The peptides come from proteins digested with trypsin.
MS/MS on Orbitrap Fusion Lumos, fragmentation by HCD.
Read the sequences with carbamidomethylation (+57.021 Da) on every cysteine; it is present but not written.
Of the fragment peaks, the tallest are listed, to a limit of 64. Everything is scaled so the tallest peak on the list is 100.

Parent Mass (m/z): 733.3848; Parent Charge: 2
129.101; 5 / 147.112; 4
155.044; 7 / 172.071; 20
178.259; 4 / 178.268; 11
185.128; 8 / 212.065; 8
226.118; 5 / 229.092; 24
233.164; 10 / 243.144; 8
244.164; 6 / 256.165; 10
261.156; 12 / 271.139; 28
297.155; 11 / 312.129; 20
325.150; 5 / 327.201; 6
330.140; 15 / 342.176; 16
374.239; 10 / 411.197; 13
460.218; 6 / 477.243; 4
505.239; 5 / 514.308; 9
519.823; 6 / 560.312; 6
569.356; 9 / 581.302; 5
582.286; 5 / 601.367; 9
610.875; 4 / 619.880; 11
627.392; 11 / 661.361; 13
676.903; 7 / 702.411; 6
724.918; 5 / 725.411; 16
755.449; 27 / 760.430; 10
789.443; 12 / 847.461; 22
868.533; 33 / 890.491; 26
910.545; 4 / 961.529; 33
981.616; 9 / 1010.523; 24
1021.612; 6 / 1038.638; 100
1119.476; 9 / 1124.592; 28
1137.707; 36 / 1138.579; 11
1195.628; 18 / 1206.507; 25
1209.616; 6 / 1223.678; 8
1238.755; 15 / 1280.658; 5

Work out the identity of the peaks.
147.112 = y1 | 261.156 = y2 | 374.239 = y3 | 601.367 = y6 | 702.411 = y7 | 789.443 = y8 | 890.491 = y9 | 961.529 = y10 | 1124.592 = y11 | 1195.628 = y12 | 172.071 = b2 | 271.139 = b3 | 342.176 = b4 | 505.239 = b5 | 129.101 = y1-H2O | 155.044 = b2-NH3 | 325.150 = b4-NH3 | 243.144 = a3 | 477.243 = a5

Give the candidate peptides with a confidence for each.
1. GNVAYATSTGGIINK | 99%
Probable second peptide in the scan: NNTVGLIQLNRPK (2+), giving 229.092 = b2 | 244.164 = y2 | 330.140 = b3 | 514.308 = y4 | 627.392 = y5 | 755.449 = y6 | 868.533 = y7 | 981.616 = y8 | 1038.638 = y9 | 1137.707 = y10 | 1223.678 = b11 | 1238.755 = y11